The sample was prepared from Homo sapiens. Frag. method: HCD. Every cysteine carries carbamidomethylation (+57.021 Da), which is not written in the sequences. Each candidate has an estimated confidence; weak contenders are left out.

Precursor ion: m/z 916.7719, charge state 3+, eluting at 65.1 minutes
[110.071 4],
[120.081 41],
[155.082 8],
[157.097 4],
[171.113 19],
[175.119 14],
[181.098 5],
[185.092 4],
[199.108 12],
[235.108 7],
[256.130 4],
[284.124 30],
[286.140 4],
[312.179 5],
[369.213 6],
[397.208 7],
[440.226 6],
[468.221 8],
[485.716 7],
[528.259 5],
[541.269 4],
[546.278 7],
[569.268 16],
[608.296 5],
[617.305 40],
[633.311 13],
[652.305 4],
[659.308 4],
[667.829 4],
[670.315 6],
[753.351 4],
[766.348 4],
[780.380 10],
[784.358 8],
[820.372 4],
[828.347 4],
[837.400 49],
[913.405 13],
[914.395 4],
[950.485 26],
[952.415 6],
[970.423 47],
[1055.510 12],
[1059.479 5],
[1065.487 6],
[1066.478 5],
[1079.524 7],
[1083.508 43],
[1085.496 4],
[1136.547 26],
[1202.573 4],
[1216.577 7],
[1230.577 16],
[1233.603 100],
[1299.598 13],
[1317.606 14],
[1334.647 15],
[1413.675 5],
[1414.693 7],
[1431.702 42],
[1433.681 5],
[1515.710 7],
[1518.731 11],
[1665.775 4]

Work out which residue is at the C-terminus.
The residue is arginine (R).

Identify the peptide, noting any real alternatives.
1. AASTHTTNEGIFSPTPGELGFSSFHR, 99%

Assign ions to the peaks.
| m/z | ion |
|---|---|
| 1233.603 | y11 |
| 837.400 | y7 |
| 970.423 | b10 |
| 1083.508 | b11 |
| 1431.702 | y13 |
| 120.081 | Imm-F |
| 617.305 | y11++ |
| 284.124 | internal-PGE |
| 1136.547 | y10 |
| 950.485 | y8 |
| 171.113 | internal-GI |
| 1230.577 | b12 |
| 569.268 | b6 |
| 1334.647 | y12 |
| 1317.606 | b13 |
| 175.119 | y1 |
| 913.405 | b9 |
| 1299.598 | b13-H2O |
| 633.311 | y5 |
| 1055.510 | a11 |
| 199.108 | internal-PT |
| 1518.731 | y14 |
| 780.380 | y6 |
| 784.358 | b8 |
| 468.221 | b5 |
| 155.082 | internal-PG |
| 546.278 | y4 |
| 485.716 | b10++ |
| 1079.524 | y9 |
| 235.108 | internal-FS |
| 397.208 | internal-PGEL |
| 1515.710 | b15 |
| 1216.577 | y11-NH3 |
| 952.415 | b10-H2O |
| 1065.487 | b11-H2O |
| 440.226 | a5 |
| 670.315 | b7 |
| 181.098 | internal-PT-H2O |
| 1066.478 | b11-NH3 |
| 312.179 | y2 |
| 608.296 | y11-H2O++ |
| 541.269 | a6 |
| 652.305 | b7-H2O |
| 766.348 | b8-H2O |
| 185.092 | internal-SP |
| 256.130 | internal-TPG |
| 820.372 | y7-NH3 |
| 110.071 | Imm-H |
| 286.140 | internal-SPT |
| 659.308 | b13++ |
| 157.097 | internal-SP-CO |
| 667.829 | y12++ |